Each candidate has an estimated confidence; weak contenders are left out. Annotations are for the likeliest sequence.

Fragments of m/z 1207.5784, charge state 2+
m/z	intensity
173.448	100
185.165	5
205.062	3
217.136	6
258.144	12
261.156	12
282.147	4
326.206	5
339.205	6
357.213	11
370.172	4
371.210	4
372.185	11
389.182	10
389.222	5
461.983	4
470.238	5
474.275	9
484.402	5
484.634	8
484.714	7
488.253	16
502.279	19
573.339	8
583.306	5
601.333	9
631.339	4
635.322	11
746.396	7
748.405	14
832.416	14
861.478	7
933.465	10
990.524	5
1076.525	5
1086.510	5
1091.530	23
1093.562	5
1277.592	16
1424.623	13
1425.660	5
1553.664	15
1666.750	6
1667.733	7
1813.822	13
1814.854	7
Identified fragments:
mz,ion
261.156,y2
389.222,y3
631.339,y5
832.416,y7
933.465,y8
1091.530,y10
1277.592,y12
1424.623,y13
1553.664,y14
1666.750,y15
1813.822,y16
389.182,b4
502.279,b5
601.333,b6
748.405,b7
861.478,b8
990.524,b9
372.185,y3-NH3
1076.525,y20-H2O++
217.136,a2
474.275,a5
573.339,a6
258.144,int(ISG)
357.213,int(SGLV)
Plausible peptides:
1) MISGLVFLEM[Oxidation]AN[Deamidated]GTTSNEIQNK (98%)
Calculated monoisotopic mass: 2413.1505 Da; Precursor error: -3.4 ppm; Intensity explained: 53%; Backbone bonds with an ion: 13 of 21; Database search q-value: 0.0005; Protein: Cell wall-binding repeat protein (CLOSTASPAR_06705, C0DBP8); Position in protein: 294-315; Species: [Clostridium] asparagiforme; Neutral mass: 2413.142 Da

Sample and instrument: Sample details: material: cell lysate; treatment: vehicle (DMSO); time: 4 h. The peptides come from proteins digested with trypsin. Instrument = Orbitrap Fusion.